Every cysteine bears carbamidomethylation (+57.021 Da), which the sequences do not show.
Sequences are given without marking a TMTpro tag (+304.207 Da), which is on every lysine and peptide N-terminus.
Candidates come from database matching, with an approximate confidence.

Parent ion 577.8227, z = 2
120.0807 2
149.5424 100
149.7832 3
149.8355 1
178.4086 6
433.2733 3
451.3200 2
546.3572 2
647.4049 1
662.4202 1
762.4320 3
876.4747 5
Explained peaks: 433.27 -> b1, 546.36 -> b2, 647.40 -> b3, 762.43 -> b4, 876.47 -> b5, 120.08 -> imm. F
Ranking:
  QITDNIF (good)
Modified residues: only the fixed ones
Formula: C46[13C]7H84N10[15N]2O16
Theoretical neutral mass: 1153.6304 Da
Share of listed intensity explained: 13%
Order taken from the database: I6-F7

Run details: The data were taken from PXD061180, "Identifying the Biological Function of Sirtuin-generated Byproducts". The material is from Homo sapiens. The sample: strain: HCT116; material: cell lysate; extract: soluble fraction after 48-58 °C heat gradient; multiplexed treatments: water control, O-acetyl-ADP-ribose, ADP-ribose, nicotinamide, NAD, AMP (1 mM each). Peptides were produced with trypsin as the protease. Fragmentation was carried out by HCD, with Orbitrap Fusion Lumos as the instrument.